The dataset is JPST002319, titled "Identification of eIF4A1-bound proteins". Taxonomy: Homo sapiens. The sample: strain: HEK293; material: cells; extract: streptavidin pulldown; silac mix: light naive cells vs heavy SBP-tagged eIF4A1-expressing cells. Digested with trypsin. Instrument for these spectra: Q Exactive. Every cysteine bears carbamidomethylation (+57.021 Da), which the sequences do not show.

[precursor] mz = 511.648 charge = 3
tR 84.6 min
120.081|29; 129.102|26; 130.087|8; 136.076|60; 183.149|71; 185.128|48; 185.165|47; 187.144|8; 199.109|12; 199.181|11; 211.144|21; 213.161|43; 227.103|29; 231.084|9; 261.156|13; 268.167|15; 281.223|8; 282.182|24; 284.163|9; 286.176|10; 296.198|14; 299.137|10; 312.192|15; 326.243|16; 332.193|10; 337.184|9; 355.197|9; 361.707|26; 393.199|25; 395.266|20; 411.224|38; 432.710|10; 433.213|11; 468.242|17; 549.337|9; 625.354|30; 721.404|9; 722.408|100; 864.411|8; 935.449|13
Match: VLLATLSIPITPER[Label:13C(6)15N(4)]
Confidence in the match: 90%
Elemental formula: C64[13C]6H123N13[15N]4O20; Calculated mass: 1531.9213 Da; Explained intensity: 43%; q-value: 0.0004; From protein: Eukaryotic translation initiation factor 3 subunit A (EIF3A, Q14152); Observed mass: 1531.922 Da
Ions assigned:
y1 185.128
y3 411.224
y5 625.354
y6 722.408
y6++ 361.707
b2 213.161
b3 326.243
a2 185.165
LAT-H2O internal 268.167
LAT internal 286.176
PIT internal 312.192